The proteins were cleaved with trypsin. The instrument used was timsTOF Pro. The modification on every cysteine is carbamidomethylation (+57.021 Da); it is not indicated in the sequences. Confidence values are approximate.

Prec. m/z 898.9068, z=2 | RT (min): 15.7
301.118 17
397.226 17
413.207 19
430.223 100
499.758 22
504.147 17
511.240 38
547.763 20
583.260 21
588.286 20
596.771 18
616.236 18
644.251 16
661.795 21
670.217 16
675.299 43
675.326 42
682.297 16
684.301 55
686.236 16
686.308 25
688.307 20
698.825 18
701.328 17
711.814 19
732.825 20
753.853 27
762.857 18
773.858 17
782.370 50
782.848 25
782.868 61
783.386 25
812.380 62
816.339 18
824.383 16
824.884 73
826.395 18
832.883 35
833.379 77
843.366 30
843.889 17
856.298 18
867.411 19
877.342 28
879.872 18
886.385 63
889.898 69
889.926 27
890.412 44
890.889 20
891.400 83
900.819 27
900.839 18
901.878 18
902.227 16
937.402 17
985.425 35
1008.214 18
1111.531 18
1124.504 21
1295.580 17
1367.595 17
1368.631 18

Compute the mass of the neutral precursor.
Applying (m/z − 1.00728) × 2 yields 1795.799 Da.

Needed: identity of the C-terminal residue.
Residue: asparagine (N).

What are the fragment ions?
413.21: y4-NH3
430.22: y4
547.76: y11-NH3 2+
588.29: y6
596.77: b10-NH3 2+
675.30: b12-H2O 2+
675.33: y7
684.30: b12 2+
686.31: b5
732.83: b13 2+
753.85: y14-NH3 2+
773.86: b14-NH3 2+
782.37: b14 2+
782.87: b14 2+ iso1
812.38: y8
824.38: b15-NH3 2+
832.88: b15 2+
833.38: y15-H2O 2+
886.39: b7
889.93: precursor-H2O 2+
890.41: precursor-NH3 2+
985.43: b8
1111.53: y11
1367.60: b12

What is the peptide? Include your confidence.
#1 LCQHFEAVHSGTPVTN [99%]

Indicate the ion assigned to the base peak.
The ion y4 accounts for m/z 430.223: the last 4 residues (PVTN), charge 1+.

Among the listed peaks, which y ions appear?
y4, y6, y7, y8 and y11.

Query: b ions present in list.
b5, b7, b8, b12, b13, b14 and b15.